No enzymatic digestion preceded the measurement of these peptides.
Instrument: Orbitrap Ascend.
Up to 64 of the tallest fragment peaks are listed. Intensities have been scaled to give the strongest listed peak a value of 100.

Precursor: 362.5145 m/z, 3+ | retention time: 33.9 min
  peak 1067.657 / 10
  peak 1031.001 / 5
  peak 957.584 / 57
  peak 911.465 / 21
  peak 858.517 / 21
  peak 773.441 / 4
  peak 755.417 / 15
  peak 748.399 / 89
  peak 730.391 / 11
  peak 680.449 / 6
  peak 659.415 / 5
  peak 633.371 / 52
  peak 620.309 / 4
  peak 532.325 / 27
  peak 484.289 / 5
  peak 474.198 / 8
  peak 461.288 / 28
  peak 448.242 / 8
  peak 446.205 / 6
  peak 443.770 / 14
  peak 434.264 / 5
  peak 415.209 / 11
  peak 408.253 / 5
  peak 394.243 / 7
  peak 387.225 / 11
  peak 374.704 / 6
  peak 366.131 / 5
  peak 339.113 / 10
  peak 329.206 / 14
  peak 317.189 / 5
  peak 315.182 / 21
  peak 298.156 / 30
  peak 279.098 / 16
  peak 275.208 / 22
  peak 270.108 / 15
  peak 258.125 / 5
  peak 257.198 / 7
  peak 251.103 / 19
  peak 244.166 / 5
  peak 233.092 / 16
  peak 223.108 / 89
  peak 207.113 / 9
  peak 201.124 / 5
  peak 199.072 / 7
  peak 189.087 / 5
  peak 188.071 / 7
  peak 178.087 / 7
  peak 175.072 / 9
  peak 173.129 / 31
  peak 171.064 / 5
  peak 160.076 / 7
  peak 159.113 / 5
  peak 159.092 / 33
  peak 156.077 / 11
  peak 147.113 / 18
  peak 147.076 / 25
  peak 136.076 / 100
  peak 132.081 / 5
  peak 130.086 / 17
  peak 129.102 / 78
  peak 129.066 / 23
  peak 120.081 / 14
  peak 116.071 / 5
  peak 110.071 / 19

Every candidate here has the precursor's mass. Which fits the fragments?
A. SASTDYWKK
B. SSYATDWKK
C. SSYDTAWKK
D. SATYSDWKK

C. Matched ions (b and y): 3 for A, 7 for B, 10 for C and 3 for D.

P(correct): 0.99
Interpreted peaks:
147.113: y_1
275.208: y_2
461.288: y_3
532.325: y_4
633.371: y_5
317.189: y_5++
748.399: y_6
374.704: y_6++
911.465: y_7
175.072: b_2
129.102: y_1-H2O
130.086: y_1-NH3
257.198: y_2-H2O
730.391: y_6-H2O
147.076: a_2
366.131: SYD internal
474.198: DTAW internal
136.076: imm Y
159.092: imm W